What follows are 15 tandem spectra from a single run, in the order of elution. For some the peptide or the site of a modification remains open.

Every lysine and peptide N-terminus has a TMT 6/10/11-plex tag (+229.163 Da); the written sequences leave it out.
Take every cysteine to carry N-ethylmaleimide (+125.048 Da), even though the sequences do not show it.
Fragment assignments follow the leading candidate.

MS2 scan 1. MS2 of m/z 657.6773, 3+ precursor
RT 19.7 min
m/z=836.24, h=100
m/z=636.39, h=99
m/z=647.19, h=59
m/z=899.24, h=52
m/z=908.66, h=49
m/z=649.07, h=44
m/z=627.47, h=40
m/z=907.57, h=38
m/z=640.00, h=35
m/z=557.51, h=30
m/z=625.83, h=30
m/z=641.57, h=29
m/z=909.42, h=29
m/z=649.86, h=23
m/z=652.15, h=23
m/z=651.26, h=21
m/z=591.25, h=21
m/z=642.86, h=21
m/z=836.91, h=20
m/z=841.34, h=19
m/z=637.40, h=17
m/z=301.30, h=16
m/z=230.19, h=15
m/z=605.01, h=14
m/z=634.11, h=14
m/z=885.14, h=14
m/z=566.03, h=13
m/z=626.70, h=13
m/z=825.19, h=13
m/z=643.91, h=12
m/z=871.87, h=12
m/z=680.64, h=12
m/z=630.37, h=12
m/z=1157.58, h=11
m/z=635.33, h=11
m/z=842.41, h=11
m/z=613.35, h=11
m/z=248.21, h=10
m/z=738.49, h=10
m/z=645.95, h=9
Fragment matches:
651.26	y_6+
566.03	y_10++
836.24	y_14++
301.30	b_1+
613.35	b_4+
841.34	b_5+
899.24	b_14++
842.41	b_5+ M+1
Proposed sequence: APQSCPPERPGPPQR [90%]
Share of listed intensity explained: 23% | Neutral mass: 1970.010 Da

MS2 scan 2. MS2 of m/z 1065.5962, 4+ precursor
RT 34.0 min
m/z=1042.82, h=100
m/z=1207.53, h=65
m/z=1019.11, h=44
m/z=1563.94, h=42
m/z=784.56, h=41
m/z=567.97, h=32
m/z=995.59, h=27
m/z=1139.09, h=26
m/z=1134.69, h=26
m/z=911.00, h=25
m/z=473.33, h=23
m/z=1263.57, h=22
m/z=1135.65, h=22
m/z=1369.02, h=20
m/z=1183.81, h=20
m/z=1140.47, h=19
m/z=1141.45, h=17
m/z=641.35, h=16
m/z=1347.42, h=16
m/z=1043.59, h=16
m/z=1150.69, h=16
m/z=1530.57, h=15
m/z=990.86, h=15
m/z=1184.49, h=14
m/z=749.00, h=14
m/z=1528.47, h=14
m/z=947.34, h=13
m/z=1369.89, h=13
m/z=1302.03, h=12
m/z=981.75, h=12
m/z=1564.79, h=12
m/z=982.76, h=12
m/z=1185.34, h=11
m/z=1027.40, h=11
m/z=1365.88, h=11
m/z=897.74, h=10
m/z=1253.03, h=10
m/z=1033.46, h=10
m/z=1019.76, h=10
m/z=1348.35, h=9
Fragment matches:
473.33	y_2+
641.35	y_4+
1134.69	y_9+
567.97	y_9++
1140.47	y_19++
1184.49	y_20++
749.00	b_8++
784.56	b_9++
897.74	b_11++
947.34	b_12++
990.86	b_13++
1365.88	b_18++
911.00	b_18+++
1019.11	b_22+++
1042.82	b_23+++
1135.65	y_9+ M+1
Proposed sequence: QEQHEEEKAPEVSPAQPKPGVAAPPEVAPAPK [90%]
Share of listed intensity explained: 49% | Neutral mass: 4258.356 Da

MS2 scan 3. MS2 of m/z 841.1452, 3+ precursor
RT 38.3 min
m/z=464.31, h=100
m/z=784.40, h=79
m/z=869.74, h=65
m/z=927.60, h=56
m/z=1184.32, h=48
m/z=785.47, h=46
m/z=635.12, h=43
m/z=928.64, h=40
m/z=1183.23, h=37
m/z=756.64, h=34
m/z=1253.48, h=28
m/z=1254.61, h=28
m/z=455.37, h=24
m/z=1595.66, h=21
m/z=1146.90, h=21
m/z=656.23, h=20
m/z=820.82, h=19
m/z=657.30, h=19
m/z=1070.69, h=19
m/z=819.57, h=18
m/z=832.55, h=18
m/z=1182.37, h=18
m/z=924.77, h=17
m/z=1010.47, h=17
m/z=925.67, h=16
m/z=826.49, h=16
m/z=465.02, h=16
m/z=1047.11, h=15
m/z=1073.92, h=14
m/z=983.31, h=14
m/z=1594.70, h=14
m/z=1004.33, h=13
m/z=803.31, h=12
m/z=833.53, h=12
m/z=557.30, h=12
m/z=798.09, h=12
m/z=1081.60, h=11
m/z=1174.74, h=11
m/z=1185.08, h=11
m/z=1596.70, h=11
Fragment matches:
927.60	y_4+
464.31	y_4++
635.12	y_7++
756.64	y_10++
820.82	y_11++
869.74	y_12++
983.31	y_14++
557.30	b_2+
656.23	b_3+
784.40	b_4+
1010.47	b_6+
1081.60	b_7+
1253.48	b_9+
1594.70	b_12+
798.09	b_12++
1073.92	b_15++
785.47	b_4+ M+1
928.64	y_4+ M+1
Proposed sequence: CVVQPEAGDLNNPPKK [99%]
Share of listed intensity explained: 60% | Neutral mass: 2520.414 Da

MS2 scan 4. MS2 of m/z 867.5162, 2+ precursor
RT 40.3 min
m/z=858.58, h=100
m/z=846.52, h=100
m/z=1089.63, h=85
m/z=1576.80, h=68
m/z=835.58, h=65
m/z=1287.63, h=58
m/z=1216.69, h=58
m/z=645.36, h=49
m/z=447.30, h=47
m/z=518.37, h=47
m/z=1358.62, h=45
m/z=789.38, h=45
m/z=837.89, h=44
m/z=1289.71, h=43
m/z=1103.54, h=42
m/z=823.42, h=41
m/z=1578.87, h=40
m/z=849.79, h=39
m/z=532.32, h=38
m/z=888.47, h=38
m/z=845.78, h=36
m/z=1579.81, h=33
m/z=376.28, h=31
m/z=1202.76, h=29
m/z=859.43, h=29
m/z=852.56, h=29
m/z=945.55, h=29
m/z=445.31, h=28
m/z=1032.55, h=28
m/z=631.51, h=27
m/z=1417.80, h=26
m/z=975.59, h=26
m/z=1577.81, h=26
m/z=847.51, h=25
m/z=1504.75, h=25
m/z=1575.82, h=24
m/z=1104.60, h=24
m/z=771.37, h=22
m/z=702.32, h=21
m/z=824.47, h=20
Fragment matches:
376.28	y_1+
447.30	y_2+
518.37	y_3+
631.51	y_4+
846.52	y_6+
945.55	y_7+
1032.55	y_8+
1089.63	y_9+
1202.76	y_10+
1289.71	y_11+
1417.80	y_13+
445.31	b_3+
532.32	b_4+
645.36	b_5+
702.32	b_6+
789.38	b_7+
888.47	b_8+
975.59	b_9+
1103.54	b_10+
1216.69	b_11+
1287.63	b_12+
1358.62	b_13+
771.37	b_7-H2O+
858.58	parent-H2O++
847.51	y_6+ M+1
1104.60	b_10+ M+1
Proposed sequence: SGASLGSVSQLAAK [99%]
Share of listed intensity explained: 68% | Neutral mass: 1733.018 Da

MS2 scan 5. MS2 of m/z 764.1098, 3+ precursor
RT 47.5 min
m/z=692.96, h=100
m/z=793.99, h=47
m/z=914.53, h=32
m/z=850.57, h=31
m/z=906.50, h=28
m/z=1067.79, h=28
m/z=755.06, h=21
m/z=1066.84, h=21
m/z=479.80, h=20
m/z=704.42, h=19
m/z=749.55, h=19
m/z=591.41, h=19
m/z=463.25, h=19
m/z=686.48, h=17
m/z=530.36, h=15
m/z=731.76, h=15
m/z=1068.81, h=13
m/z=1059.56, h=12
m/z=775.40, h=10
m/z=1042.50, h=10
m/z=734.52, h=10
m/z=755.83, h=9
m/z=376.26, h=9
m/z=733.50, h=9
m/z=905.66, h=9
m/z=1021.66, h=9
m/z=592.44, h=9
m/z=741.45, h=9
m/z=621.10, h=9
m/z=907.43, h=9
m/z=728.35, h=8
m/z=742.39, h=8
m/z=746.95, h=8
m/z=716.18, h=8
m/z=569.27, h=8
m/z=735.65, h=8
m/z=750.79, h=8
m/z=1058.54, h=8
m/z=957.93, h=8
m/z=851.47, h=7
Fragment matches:
376.26	y_1+
463.25	y_2+
591.41	y_3+
704.42	y_4+
775.40	y_5+
906.50	y_6+
1021.66	y_7+
731.76	y_11++
479.80	b_5++
1059.56	b_6+
530.36	b_6++
692.96	b_9++
793.99	b_11++
850.57	b_12++
914.53	b_13++
957.93	b_14++
686.48	y_4-H2O+
1042.50	b_6-NH3+
749.55	b_10-H2O++
905.66	b_13-H2O++
592.44	y_3+ M+1
907.43	y_6+ M+1
Proposed sequence: NAKGETPLDMALQSK [99%]
Share of listed intensity explained: 70% | Neutral mass: 2289.308 Da

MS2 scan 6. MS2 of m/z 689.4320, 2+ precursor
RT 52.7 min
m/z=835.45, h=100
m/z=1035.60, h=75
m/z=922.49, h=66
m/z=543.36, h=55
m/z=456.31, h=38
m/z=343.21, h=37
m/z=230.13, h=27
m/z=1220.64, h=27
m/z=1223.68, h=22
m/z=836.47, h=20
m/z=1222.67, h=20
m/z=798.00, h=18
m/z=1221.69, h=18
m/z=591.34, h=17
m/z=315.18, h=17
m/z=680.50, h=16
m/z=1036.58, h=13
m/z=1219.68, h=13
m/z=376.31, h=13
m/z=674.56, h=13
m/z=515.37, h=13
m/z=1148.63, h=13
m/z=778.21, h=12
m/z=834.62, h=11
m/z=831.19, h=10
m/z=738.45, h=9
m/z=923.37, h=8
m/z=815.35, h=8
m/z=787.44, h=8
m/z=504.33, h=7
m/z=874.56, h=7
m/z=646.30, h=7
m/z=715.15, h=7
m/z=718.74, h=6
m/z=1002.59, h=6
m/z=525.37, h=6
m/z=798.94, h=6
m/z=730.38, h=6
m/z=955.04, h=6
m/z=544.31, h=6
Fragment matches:
376.31	y_1+
504.33	y_2+
591.34	y_3+
738.45	y_4+
835.45	y_5+
922.49	y_6+
1035.60	y_7+
343.21	b_1+
456.31	b_2+
543.36	b_3+
787.44	b_5+
874.56	b_6+
1002.59	b_7+
525.37	b_3-H2O+
315.18	a_1+
515.37	a_3+
680.50	parent-H2O++
544.31	b_3+ M+1
836.47	y_5+ M+1
923.37	y_6+ M+1
1036.58	y_7+ M+1
Proposed sequence: ILSPFSQK [99%]
Share of listed intensity explained: 68% | Neutral mass: 1376.849 Da

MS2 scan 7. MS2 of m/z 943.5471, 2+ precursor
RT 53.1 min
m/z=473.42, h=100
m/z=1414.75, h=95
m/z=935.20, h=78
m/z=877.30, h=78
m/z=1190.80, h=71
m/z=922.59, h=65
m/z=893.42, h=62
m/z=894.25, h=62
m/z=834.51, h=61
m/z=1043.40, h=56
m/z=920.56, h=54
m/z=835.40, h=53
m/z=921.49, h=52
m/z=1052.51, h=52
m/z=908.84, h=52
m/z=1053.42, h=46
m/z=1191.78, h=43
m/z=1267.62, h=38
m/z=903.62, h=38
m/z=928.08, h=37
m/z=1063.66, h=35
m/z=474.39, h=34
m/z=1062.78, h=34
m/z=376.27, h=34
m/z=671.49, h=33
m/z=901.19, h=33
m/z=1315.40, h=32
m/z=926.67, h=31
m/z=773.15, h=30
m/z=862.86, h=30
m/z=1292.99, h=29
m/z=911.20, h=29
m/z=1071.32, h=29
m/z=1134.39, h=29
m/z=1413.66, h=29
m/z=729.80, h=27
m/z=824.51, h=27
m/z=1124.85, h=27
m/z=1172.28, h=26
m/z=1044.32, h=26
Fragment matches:
376.27	y_1+
473.42	y_2+
834.51	y_5+
1062.78	y_7+
824.51	b_5+
1052.51	b_7+
1413.66	b_10+
474.39	y_2+ M+1
Proposed sequence: ETHQVLDTLFPK [90%]
Share of listed intensity explained: 21% | Neutral mass: 1885.080 Da

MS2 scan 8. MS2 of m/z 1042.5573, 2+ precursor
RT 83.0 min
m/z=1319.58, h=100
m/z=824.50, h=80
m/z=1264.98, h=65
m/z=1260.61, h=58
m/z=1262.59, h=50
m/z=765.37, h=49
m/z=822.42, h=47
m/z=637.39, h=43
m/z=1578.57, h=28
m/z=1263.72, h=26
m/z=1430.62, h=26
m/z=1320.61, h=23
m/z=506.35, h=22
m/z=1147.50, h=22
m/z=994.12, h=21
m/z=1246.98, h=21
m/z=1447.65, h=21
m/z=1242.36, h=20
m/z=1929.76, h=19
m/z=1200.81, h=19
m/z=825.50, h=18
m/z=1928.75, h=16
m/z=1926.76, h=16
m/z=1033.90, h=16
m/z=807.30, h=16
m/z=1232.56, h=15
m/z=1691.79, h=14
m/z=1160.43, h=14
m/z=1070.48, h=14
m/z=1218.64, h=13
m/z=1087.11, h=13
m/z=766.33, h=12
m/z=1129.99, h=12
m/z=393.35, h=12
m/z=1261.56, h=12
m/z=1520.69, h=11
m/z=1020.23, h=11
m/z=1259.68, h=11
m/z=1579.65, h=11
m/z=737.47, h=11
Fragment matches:
824.50	y_5+
1262.59	y_8+
1319.58	y_9+
1447.65	y_10+
1578.57	y_11+
1691.79	y_12+
393.35	b_1+
506.35	b_2+
637.39	b_3+
765.37	b_4+
822.42	b_5+
1147.50	b_7+
1260.61	b_8+
1520.69	b_10+
807.30	y_5-NH3+
1430.62	y_10-NH3+
737.47	a_4+
1232.56	a_8+
766.33	b_4+ M+1
825.50	y_5+ M+1
1261.56	b_8+ M+1
1263.72	y_8+ M+1
1320.61	y_9+ M+1
1579.65	y_11+ M+1
Proposed sequence: YLMQGPCLPYTSK [99%]
Share of listed intensity explained: 71% | Neutral mass: 2083.100 Da

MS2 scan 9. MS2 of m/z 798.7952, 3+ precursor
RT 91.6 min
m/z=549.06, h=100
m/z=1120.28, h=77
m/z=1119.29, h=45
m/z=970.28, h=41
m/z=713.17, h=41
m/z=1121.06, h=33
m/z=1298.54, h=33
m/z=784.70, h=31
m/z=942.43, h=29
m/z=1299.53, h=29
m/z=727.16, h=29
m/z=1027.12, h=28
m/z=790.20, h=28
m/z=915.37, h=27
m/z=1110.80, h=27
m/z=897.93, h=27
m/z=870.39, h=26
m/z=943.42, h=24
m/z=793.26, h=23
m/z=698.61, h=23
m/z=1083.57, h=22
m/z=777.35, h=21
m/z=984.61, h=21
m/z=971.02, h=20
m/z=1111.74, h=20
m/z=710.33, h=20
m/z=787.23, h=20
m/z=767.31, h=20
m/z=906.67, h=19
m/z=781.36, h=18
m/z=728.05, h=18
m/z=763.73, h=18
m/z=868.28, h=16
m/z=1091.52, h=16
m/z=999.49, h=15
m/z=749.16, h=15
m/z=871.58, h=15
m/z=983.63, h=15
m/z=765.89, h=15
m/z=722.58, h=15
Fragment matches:
870.39	y_6+
983.63	y_7+
698.61	y_11++
727.16	y_12++
942.43	b_6+
999.49	b_7+
970.28	b_14++
1110.80	b_17++
549.06	y_8++ or b_8++
1298.54	b_10+ or y_10+
871.58	y_6+ M+1
Proposed sequence: LSCNGLGPSDLLGKPLAR [90%]
Share of listed intensity explained: 33% | Neutral mass: 2393.364 Da

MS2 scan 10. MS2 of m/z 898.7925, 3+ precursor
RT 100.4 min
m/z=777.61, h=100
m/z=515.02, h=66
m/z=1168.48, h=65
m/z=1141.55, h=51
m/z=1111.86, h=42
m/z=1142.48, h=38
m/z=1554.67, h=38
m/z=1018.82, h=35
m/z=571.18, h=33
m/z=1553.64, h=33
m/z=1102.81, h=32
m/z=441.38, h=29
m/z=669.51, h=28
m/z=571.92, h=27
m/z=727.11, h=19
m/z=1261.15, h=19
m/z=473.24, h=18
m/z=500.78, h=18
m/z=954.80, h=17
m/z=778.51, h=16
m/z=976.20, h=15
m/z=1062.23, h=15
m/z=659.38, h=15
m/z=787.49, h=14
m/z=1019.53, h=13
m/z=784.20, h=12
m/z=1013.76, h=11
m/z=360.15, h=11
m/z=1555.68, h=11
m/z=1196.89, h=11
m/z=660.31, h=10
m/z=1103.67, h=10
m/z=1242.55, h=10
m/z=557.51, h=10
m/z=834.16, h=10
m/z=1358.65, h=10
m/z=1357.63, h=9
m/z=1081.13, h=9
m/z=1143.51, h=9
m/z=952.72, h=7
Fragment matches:
360.15	y_3+
473.24	y_4+
659.38	y_6+
787.49	y_7+
1242.55	y_10+
1357.63	y_11+
1553.64	y_13+
777.61	y_13++
834.16	y_14++
1013.76	y_17++
441.38	b_6++
515.02	b_7++
1141.55	b_8+
571.18	b_8++
727.11	b_11++
784.20	b_12++
954.80	b_14++
1018.82	b_15++
1111.86	b_17++
1168.48	b_18++
1196.89	b_19++
669.51	b_10++ or b_4+
1142.48	b_8+ M+1
1358.65	y_11+ M+1
1554.67	y_13+ M+1
Proposed sequence: THSNPDFLPVDNCLQSVLGQR [99%]
Share of listed intensity explained: 76% | Neutral mass: 2693.356 Da

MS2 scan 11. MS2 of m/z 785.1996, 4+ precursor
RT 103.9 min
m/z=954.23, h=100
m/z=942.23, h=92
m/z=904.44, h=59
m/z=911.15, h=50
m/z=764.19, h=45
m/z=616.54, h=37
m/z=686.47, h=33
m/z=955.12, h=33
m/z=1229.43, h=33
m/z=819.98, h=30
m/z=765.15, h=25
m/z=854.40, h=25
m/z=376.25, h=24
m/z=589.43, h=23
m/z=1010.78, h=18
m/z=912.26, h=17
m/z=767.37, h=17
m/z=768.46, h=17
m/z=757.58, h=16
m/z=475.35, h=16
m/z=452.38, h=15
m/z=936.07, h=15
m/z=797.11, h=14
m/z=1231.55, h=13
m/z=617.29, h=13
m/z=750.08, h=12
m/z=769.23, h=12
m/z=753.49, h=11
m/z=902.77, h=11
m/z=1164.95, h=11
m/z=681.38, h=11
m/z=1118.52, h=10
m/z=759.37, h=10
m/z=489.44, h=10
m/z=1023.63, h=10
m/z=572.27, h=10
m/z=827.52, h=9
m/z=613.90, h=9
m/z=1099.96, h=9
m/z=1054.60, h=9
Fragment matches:
681.38	y_7+
954.23	y_16++
1010.78	y_17++
1231.55	b_9+
616.54	b_9++
1164.95	b_17++
1229.43	b_18++
1118.52	b_8+ or y_19++
Proposed sequence: ATFLQISQIPQENSAIKEPGVLPAQ [60%] or anything else [40%]
Neutral mass: 3136.769 Da

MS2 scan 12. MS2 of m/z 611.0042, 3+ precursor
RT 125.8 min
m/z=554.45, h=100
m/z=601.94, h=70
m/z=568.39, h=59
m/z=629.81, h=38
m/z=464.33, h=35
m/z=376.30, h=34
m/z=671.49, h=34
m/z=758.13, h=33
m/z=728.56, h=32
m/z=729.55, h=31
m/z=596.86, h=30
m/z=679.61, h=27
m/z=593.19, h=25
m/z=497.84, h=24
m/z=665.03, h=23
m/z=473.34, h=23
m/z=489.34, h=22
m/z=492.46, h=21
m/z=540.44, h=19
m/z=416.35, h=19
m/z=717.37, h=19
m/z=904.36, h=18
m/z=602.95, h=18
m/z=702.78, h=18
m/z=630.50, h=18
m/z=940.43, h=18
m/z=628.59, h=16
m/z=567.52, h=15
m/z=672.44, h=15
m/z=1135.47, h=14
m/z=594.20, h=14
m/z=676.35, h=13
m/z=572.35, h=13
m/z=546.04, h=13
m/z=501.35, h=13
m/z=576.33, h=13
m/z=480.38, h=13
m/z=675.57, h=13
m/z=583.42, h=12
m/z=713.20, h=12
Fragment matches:
376.30	y_1+
489.34	y_2+
717.37	y_3+
464.33	y_5++
676.35	b_4+
904.36	b_5+
501.35	b_6++
728.56	b_9++
492.46	b_6-H2O++
Proposed sequence: EGFLCPLCLK [90%]
Share of listed intensity explained: 21% | Neutral mass: 1829.991 Da

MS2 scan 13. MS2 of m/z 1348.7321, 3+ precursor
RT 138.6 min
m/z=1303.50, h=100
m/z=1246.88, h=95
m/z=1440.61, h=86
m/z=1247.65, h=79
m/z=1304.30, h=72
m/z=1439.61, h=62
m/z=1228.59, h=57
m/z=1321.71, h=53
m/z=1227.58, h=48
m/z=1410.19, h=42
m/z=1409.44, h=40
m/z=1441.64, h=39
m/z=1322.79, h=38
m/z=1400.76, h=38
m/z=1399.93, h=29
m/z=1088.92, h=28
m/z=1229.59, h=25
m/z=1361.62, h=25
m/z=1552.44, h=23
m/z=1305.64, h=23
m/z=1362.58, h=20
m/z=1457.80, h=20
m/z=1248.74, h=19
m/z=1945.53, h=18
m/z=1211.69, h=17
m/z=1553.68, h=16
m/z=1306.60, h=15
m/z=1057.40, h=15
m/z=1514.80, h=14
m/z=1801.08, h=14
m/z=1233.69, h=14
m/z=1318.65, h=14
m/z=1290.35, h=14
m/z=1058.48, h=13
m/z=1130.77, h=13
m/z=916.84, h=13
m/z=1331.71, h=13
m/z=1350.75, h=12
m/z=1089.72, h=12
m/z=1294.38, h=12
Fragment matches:
1057.40	y_9+
1227.58	y_11+
1439.61	y_13+
1399.93	y_25++
1361.62	b_11+
1088.92	b_17++
1246.88	b_21++
1303.50	b_22++
1409.44	b_24++
1228.59	b_10-H2O+
1294.38	b_22-H2O++
1229.59	b_10-H2O+ M+1
1362.58	b_11+ M+1
Proposed sequence: SLSGTLTELDDKLSSGLTSGALPDAVNQQLEAAQR [60%] or anything else [40%]
Neutral mass: 4043.174 Da

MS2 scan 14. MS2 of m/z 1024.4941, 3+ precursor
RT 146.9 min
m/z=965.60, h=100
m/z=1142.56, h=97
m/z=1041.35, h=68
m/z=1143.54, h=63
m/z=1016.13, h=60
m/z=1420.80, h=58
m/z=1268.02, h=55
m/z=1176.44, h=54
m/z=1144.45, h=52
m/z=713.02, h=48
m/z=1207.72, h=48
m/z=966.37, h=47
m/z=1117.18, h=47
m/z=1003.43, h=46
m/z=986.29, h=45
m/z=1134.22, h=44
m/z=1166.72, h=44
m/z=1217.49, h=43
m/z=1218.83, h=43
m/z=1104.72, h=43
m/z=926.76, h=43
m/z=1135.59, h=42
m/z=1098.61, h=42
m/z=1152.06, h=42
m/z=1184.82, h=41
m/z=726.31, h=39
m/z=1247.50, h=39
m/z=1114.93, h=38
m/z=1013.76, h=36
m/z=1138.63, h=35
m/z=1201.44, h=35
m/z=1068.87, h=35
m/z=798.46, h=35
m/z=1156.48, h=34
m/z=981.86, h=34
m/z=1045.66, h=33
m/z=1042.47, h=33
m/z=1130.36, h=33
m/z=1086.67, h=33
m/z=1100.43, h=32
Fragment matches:
726.31	y_5+
986.29	y_7+
1100.43	y_8+
1247.50	y_9+
965.60	y_15++
1016.13	y_16++
798.46	b_6+
1041.35	b_8+
1142.56	b_9+
713.02	b_12++
1117.18	b_18++
1420.80	b_22++
1042.47	b_8+ M+1
1143.54	b_9+ M+1
Proposed sequence: GIAVEVQDTPNACATFNFLCHEGR [90%]
Share of listed intensity explained: 42% | Neutral mass: 3070.460 Da

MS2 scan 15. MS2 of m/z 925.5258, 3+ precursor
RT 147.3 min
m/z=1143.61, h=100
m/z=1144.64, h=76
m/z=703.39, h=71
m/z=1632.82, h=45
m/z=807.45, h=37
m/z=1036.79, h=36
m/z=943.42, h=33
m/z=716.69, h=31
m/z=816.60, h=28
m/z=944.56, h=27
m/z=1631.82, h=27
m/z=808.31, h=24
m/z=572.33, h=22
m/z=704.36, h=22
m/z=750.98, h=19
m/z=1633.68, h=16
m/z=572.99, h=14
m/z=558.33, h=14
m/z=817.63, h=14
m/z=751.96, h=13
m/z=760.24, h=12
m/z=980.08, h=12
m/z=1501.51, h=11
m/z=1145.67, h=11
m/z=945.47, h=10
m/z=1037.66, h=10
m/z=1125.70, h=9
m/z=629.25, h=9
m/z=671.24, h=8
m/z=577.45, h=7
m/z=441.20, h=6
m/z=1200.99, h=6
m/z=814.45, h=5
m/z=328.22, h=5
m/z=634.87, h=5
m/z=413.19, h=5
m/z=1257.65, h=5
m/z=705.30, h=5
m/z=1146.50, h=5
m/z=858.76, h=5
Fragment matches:
703.39	y_4+
945.47	y_6+
1143.61	y_8+
572.33	y_8++
629.25	y_9++
943.42	b_6+
577.45	b_8++
634.87	b_9++
716.69	b_10++
760.24	b_11++
1631.82	b_12+
980.08	b_15++
1036.79	b_16++
750.98	b_11-H2O++
807.45	b_12-H2O++
816.60	b_12++ or y_5+
704.36	y_4+ M+1
1144.64	y_8+ M+1
Proposed sequence: QLPEFVPLDYSIPTEIPVMK [90%]
Share of listed intensity explained: 68% | Neutral mass: 2773.556 Da

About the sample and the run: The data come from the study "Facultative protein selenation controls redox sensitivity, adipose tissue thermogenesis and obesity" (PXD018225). The biological source of the sample is Mus musculus. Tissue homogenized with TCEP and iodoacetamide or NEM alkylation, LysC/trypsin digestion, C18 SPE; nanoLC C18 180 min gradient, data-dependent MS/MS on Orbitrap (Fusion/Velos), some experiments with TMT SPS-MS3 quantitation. Digest: trypsin. Run on LTQ Orbitrap Velos, fragmented with CID. Fragment m/z values are accurate only to about 0.5.